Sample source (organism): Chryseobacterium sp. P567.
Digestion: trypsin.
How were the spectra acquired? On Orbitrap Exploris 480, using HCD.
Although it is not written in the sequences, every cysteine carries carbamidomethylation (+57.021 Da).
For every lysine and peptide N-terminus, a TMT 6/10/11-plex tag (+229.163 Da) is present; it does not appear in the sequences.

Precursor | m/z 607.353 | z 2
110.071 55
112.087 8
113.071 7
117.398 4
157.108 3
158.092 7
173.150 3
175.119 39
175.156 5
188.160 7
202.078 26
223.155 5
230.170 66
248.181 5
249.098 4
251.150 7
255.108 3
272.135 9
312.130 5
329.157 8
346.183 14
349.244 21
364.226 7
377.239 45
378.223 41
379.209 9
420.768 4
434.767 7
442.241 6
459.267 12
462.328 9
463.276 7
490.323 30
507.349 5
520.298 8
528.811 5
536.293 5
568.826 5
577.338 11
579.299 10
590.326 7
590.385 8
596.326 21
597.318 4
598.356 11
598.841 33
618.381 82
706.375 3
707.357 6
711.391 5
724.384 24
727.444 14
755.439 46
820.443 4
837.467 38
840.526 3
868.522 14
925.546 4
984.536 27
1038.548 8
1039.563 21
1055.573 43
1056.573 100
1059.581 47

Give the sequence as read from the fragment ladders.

Converting the precursor at m/z 607.353 (2+) to neutral mass gives 1212.691 Da.

Reading the y ions from the C-terminus, with water plus a proton (19.018) as the start:
y1 175.119: +156.101 = R
y3 346.183: +171.064 = possibly G + N
y4 459.267: +113.084 = L/I
y5 596.326: +137.059 = H
y6 724.384: +128.058 = Q
y7 837.467: +113.083 = L/I
Interval from the last y ion to the full peptide (MH+): 376.23 = F with the terminal +229.16

Starting from a proton (1.007), the b series reads from the N-terminus:
b1 377.239: +376.232 = F with the terminal +229.16
b2 490.323: +113.084 = L/I
b3 618.381: +128.058 = Q
b4 755.439: +137.058 = H
b5 868.522: +113.083 = L/I
b6 925.546: +57.024 = G
Subtract the last b ion from the whole peptide (MH+, less water): 270.14 = possibly N + R

Joining the ladders at b 925.546 and y 175.119: 114.04 = N

Match: FIQHIGNR, calculated mass 1212.693 Da. Telling L from I takes more than these masses.

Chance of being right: 0.99
Peak identities: [(175.119, "y(1)"), (346.183, "y(3)"), (459.267, "y(4)"), (596.326, "y(5)"), (724.384, "y(6)"), (837.467, "y(7)"), (377.239, "b(1)"), (490.323, "b(2)"), (618.381, "b(3)"), (755.439, "b(4)"), (378.223, "b(4)++"), (868.522, "b(5)"), (434.767, "b(5)++"), (925.546, "b(6)"), (463.276, "b(6)++"), (520.298, "b(7)++"), (157.108, "y(1)-H2O"), (158.092, "y(1)-NH3"), (272.135, "y(2)-NH3"), (329.157, "y(3)-NH3"), (442.241, "y(4)-NH3"), (579.299, "y(5)-NH3"), (707.357, "y(6)-NH3"), (820.443, "y(7)-NH3"), (349.244, "a(1)"), (462.328, "a(2)"), (590.385, "a(3)"), (727.444, "a(4)"), (840.526, "a(5)"), (598.841, "precursor-NH3++"), (223.155, "int(HI-CO)"), (251.150, "int(HI)"), (379.209, "int(IQH)"), (110.071, "imm(H)"), (112.087, "imm(R-NH3)"), (230.170, "cleaved tag")]